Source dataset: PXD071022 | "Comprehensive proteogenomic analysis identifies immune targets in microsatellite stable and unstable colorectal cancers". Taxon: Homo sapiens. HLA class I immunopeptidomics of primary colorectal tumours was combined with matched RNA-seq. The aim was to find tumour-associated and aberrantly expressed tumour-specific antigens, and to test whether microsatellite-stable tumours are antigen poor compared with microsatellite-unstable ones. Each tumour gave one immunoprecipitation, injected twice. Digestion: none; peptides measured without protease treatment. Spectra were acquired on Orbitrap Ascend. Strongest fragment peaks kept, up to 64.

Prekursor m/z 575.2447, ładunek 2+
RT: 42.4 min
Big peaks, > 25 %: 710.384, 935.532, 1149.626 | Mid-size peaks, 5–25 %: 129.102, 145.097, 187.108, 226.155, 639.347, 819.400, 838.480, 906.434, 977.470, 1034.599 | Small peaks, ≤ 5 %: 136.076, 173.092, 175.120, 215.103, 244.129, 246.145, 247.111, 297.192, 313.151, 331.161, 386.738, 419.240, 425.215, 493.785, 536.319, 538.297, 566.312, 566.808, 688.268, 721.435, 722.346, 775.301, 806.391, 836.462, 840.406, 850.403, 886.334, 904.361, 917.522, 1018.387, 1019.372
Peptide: SHDFSNSENL (prob. 90%)
Mods: none | Chemical formula: C47H68N14O20 | Precursor error: +1.2 ppm | Bond coverage: 4 of 9 | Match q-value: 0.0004 | Source protein: Protein mono-ADP-ribosyltransferase PARP12 (PARP12, Q9H0J9) | Position in protein: 198-207 | Neutral mass: 1148.475 Da
Labelled peaks:
ion	m/z
y2	246.145
b6	688.268
b7	775.301
b8-H2O	886.334
b9	1018.387